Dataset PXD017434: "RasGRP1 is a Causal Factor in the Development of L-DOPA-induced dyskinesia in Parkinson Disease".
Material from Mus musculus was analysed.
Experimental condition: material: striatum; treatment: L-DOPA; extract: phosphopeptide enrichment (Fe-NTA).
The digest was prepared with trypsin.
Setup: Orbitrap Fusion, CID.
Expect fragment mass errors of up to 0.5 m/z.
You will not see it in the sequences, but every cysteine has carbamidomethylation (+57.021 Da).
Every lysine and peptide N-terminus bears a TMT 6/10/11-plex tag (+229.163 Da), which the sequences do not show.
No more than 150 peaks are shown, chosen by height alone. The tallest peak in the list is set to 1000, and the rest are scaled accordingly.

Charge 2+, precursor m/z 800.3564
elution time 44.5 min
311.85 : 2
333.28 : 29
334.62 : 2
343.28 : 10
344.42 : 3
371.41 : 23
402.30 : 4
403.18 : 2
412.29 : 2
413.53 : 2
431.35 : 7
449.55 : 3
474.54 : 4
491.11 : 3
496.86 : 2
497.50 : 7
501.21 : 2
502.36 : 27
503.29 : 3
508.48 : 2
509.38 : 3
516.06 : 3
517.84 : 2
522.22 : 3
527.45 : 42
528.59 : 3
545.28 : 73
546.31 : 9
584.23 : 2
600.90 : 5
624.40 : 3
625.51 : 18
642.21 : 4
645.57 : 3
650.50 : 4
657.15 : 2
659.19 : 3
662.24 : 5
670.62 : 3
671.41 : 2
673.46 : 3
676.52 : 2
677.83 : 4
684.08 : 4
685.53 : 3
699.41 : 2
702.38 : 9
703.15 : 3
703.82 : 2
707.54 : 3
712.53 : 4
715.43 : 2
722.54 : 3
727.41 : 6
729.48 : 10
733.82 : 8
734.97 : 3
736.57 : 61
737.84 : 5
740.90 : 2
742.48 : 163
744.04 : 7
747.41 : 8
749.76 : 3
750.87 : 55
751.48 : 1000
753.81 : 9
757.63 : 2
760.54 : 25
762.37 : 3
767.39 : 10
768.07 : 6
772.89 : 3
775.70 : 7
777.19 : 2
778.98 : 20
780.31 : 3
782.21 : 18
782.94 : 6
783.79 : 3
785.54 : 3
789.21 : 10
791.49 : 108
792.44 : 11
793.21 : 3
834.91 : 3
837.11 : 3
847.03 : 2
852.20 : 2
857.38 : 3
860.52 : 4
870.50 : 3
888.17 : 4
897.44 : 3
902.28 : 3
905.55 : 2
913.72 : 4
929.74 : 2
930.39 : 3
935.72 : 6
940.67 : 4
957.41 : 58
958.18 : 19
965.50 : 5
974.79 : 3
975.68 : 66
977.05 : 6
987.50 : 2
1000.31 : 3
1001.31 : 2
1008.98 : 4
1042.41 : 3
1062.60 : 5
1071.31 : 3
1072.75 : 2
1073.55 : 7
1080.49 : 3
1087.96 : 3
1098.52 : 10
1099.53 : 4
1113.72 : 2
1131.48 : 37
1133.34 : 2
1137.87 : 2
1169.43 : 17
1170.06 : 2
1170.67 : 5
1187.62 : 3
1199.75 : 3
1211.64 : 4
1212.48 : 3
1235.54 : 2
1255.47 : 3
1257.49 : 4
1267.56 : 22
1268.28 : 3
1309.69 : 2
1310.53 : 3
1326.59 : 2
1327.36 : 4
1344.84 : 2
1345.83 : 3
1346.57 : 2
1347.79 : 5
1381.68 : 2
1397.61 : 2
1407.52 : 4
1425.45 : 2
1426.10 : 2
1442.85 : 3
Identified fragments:
* 333.28 = y3
* 545.28 = y5
* 502.36 = b3
* 1267.56 = b10
* 527.45 = y5-18
* 957.41 = b8-98
* 751.48 = parent-98(2+)
* 791.49 = parent-18(2+)
* 503.29 = b3 13C
* 528.59 = y5-18 13C
* 546.31 = y5 13C
Call: NSAPASMS[+79.9663]PDGTR
Conf.: moderate
Competing matches: NSAPAS[+79.9663]MSPDGTR (very weak)
Taxon: Mus musculus
Observed mass: 1598.698 Da